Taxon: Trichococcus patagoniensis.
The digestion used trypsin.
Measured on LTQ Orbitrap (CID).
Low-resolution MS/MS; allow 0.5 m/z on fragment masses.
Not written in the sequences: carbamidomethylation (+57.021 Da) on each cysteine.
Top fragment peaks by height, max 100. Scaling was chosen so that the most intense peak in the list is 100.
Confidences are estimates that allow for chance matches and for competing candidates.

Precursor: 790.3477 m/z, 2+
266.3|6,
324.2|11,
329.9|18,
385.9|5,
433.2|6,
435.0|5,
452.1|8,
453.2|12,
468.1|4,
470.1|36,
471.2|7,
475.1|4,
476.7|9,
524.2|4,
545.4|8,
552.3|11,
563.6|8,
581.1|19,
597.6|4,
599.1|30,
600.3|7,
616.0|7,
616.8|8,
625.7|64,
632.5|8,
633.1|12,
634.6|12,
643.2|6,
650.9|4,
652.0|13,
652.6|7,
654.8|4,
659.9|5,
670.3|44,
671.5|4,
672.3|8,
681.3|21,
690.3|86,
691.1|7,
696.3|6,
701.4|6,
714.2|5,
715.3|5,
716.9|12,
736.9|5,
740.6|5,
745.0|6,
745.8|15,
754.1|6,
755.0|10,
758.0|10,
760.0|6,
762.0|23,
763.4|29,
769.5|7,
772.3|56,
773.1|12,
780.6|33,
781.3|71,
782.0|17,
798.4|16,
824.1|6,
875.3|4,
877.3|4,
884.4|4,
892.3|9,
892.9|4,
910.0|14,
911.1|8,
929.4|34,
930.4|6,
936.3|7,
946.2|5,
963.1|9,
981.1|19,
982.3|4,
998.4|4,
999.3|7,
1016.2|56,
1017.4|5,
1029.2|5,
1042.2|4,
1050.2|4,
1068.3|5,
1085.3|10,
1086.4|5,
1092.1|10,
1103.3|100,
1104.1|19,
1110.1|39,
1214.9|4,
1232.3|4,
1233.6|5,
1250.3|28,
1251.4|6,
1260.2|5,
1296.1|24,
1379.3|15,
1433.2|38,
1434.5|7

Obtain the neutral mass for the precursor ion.
(m/z − 1.00728) × 2 = 1578.681 Da.

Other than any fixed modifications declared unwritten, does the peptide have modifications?
The answer is no.

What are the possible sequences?
1) AEEFSSMQAEWHK, probability 0.99

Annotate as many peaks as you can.
329.9 [b3+]; 452.1 [y3-H2O+]; 470.1 [y3+]; 471.2 [y3+ isotope]; 552.3 [y9++]; 581.1 [y4-H2O+]; 599.1 [y4+]; 600.3 [y4+ isotope]; 625.7 [y10++]; 633.1 [b6-H2O+]; 650.9 [b6+]; 670.3 [y5+]; 671.5 [y5+ isotope]; 681.3 [y11-H2O++]; 690.3 [y11++]; 745.8 [y12-H2O++]; 754.1 [a7+]; 781.3 [parent-H2O++]; 782.0 [b7+]; 798.4 [y6+]; 892.3 [b8-H2O+]; 910.0 [b8+]; 929.4 [y7+]; 930.4 [y7+ isotope]; 963.1 [b9-H2O+]; 981.1 [b9+]; 999.3 [y8-NH3+]; 1016.2 [y8+]; 1017.4 [y8+ isotope]; 1085.3 [y9-H2O+]; 1086.4 [y9-H2O+ isotope]; 1092.1 [b10-H2O+]; 1103.3 [y9+]; 1104.1 [y9+ isotope]; 1110.1 [b10+]; 1232.3 [y10-H2O+]; 1250.3 [y10+]; 1251.4 [y10+ isotope]; 1296.1 [b11+]; 1379.3 [y11+]; 1433.2 [b12+]

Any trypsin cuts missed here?
Count: 0.

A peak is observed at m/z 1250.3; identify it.
The ion at m/z 1250.3 is y10+, corresponding to the last 10 residues (FSSMQAEWHK), charge 1+.